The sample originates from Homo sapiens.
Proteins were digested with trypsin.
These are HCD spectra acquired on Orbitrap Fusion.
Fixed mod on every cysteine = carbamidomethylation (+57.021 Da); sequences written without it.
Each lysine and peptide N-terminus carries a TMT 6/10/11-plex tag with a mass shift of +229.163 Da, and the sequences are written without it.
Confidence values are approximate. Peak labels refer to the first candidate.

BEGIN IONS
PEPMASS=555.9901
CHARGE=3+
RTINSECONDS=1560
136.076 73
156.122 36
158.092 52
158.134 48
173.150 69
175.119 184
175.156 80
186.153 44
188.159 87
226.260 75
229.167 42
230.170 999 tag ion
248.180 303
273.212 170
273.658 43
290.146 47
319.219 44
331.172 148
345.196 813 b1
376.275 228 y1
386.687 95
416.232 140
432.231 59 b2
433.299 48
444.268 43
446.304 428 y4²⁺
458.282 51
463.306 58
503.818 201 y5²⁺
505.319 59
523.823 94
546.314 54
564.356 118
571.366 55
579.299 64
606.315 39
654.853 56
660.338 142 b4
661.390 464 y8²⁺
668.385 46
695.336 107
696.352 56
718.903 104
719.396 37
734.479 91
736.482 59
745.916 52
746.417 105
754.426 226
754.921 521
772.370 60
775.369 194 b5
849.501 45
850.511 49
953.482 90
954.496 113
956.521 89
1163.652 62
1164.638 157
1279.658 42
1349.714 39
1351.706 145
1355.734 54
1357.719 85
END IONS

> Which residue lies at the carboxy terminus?
That is lysine (K).

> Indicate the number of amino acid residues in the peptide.
The peptide has 9 residues.

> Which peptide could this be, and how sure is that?
N(deam)SLDDSAKK, 0.95

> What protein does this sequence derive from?
Signal peptidase complex subunit 2 (SPCS2, Q15005), residues 58 to 66.

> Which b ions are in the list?
b1, b2, b4 and b5.

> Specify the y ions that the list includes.
y1, y4, y5 and y8.